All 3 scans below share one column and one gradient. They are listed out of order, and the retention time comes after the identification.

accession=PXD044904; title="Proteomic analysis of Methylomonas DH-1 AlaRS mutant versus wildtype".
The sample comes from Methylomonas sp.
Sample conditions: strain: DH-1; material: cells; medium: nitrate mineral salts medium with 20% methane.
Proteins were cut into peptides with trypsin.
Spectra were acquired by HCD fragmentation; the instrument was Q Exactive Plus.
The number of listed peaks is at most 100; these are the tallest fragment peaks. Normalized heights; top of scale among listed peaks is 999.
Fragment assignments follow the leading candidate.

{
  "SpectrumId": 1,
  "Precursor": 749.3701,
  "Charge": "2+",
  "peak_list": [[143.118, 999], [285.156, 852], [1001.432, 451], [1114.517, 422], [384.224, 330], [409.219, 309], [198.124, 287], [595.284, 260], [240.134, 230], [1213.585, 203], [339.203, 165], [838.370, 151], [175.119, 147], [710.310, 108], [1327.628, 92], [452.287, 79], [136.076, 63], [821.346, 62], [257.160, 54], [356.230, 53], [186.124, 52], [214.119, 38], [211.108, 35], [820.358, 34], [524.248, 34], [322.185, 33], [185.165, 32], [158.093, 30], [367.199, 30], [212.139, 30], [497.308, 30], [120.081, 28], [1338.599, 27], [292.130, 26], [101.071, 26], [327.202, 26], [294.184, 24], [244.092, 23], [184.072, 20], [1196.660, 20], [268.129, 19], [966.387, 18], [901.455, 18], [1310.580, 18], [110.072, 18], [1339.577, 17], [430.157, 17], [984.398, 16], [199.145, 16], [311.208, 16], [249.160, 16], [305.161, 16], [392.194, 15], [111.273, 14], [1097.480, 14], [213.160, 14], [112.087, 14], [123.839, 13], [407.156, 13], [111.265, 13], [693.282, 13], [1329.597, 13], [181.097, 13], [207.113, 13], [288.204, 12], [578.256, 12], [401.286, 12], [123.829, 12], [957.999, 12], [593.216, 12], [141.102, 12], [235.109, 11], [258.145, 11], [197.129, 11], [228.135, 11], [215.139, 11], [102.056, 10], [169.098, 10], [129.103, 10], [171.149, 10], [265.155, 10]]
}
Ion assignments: 175.119 (y_1), 322.185 (y_2), 409.219 (y_3), 524.248 (y_4), 595.284 (y_5), 710.310 (y_6), 838.370 (y_7), 1001.432 (y_8), 1114.517 (y_9), 1213.585 (y_10), 1327.628 (y_11), 285.156 (b_2), 384.224 (b_3), 497.308 (b_4), 158.093 (y_1-NH3), 305.161 (y_2-NH3), 392.194 (y_3-NH3), 578.256 (y_5-NH3), 693.282 (y_6-NH3), 820.358 (y_7-H2O), 821.346 (y_7-NH3), 984.398 (y_8-NH3), 1097.480 (y_9-NH3), 268.129 (b_2-NH3), 367.199 (b_3-NH3), 143.118 (a_1), 257.160 (a_2), 356.230 (a_3), 185.165 (VL-CO internal), 186.124 (NV-CO internal), 207.113 (SF-CO internal), 213.160 (VL internal), 214.119 (NV internal), 235.109 (SF internal), 244.092 (QD internal), 292.130 (YQ internal), 327.202 (NVL internal), 407.156 (YQD internal), 430.157 (QDAD internal), 101.071 (imm Q), 112.087 (imm R-NH3), 120.081 (imm F), 136.076 (imm Y)
Best candidate: [+57.0215]-LNVLYQDADSFR (very likely)
Eluted at 32.9 min

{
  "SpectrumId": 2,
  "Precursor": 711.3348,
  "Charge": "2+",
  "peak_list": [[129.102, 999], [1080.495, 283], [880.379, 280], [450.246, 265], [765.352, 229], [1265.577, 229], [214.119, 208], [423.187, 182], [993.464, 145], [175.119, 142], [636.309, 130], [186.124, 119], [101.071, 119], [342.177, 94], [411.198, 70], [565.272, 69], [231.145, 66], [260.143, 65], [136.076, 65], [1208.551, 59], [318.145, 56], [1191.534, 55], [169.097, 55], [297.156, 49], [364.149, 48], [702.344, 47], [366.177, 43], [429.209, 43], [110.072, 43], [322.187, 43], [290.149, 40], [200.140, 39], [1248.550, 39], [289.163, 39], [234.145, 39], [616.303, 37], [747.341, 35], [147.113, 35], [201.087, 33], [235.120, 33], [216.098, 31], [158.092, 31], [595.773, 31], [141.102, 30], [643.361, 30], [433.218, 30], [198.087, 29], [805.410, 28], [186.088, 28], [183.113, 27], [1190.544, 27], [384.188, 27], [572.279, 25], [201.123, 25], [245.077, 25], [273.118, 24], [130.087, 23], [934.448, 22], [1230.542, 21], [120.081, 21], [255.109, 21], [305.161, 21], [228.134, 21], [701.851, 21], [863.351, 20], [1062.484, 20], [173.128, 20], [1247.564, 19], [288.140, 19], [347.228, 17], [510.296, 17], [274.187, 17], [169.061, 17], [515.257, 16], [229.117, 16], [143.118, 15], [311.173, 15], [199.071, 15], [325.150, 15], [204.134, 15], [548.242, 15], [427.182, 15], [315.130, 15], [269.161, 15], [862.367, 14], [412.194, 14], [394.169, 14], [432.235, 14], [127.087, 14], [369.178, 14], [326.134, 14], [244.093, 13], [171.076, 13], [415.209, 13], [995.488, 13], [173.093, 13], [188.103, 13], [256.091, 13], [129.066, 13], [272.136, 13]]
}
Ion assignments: 175.119 (y_1), 322.187 (y_2), 450.246 (y_3), 565.272 (y_4), 636.309 (y_5), 765.352 (y_6), 880.379 (y_7), 993.464 (y_8), 1080.495 (y_9), 1208.551 (y_10), 1265.577 (y_11), 214.119 (b_2), 342.177 (b_3), 429.209 (b_4), 1247.564 (b_11), 158.092 (y_1-NH3), 305.161 (y_2-NH3), 432.235 (y_3-H2O), 433.218 (y_3-NH3), 548.242 (y_4-NH3), 747.341 (y_6-H2O), 862.367 (y_7-H2O), 863.351 (y_7-NH3), 1062.484 (y_9-H2O), 1190.544 (y_10-H2O), 1191.534 (y_10-NH3), 595.773 (y_10-H2O 2+), 1248.550 (y_11-NH3), 325.150 (b_3-NH3), 411.198 (b_4-H2O), 129.102 (a_1), 186.124 (a_2), 173.093 (EA-CO internal), 173.128 (SL-CO internal), 183.113 (SL-H2O internal), 186.088 (GQ internal), 188.103 (QS-CO internal), 198.087 (QS-H2O internal), 201.087 (EA internal), 201.123 (SL internal), 216.098 (QS internal), 229.117 (LD internal), 244.093 (DQ internal), 245.077 (DE internal), 255.109 (GQS-H2O internal), 273.118 (GQS internal), 315.130 (ADQ internal), 101.071 (imm Q), 120.081 (imm F)
Best candidate: [+57.0215]-VGQSLDEADQFR (very likely)
Eluted at 22.3 min

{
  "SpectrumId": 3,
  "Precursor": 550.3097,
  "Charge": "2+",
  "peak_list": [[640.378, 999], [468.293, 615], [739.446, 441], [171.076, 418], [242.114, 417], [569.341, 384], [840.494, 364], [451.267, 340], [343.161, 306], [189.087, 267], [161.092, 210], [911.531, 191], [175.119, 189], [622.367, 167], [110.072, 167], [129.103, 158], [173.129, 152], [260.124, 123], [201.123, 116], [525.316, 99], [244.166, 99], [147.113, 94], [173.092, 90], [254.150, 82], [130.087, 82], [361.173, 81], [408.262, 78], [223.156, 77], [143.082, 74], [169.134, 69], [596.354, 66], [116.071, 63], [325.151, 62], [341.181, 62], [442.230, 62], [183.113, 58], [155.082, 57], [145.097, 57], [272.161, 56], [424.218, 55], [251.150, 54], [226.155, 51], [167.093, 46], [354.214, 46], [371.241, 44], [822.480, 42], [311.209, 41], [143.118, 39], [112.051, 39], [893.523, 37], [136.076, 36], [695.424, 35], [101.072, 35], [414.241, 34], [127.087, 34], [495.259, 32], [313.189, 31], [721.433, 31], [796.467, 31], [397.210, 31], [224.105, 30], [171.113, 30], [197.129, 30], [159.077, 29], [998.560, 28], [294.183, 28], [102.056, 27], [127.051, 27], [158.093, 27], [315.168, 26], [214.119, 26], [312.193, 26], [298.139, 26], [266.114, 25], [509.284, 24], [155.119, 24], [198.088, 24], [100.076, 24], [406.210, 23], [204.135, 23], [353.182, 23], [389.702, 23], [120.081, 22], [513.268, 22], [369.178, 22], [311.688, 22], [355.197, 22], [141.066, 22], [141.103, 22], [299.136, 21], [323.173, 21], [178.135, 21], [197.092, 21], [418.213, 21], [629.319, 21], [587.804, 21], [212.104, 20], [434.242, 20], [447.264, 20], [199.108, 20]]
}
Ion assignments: 175.119 (y_1), 371.241 (y_3), 468.293 (y_4), 569.341 (y_5), 640.378 (y_6), 739.446 (y_7), 840.494 (y_8), 911.531 (y_9), 998.560 (y_10), 189.087 (b_2), 260.124 (b_3), 361.173 (b_4), 158.093 (y_1-NH3), 354.214 (y_3-NH3), 451.267 (y_4-NH3), 622.367 (y_6-H2O), 311.688 (y_6-H2O 2+), 721.433 (y_7-H2O), 822.480 (y_8-H2O), 893.523 (y_9-H2O), 447.264 (y_9-H2O 2+), 171.076 (b_2-H2O), 242.114 (b_3-H2O), 343.161 (b_4-H2O), 442.230 (b_5-H2O), 513.268 (b_6-H2O), 161.092 (a_2), 141.066 (SA-H2O internal), 143.118 (VA-CO internal), 145.097 (AT-CO internal), 155.082 (AT-H2O internal), 159.077 (SA internal), 169.134 (PV-CO internal), 171.113 (VA internal), 173.092 (AT internal), 173.129 (TV-CO internal), 183.113 (TV-H2O internal), 197.129 (PV internal), 199.108 (TP internal), 201.123 (TV internal), 254.150 (ATV-H2O internal), 272.161 (ATV internal), 294.183 (PPV internal)
Best candidate: TSATVATPPVR (near certain)
Eluted at 17.2 min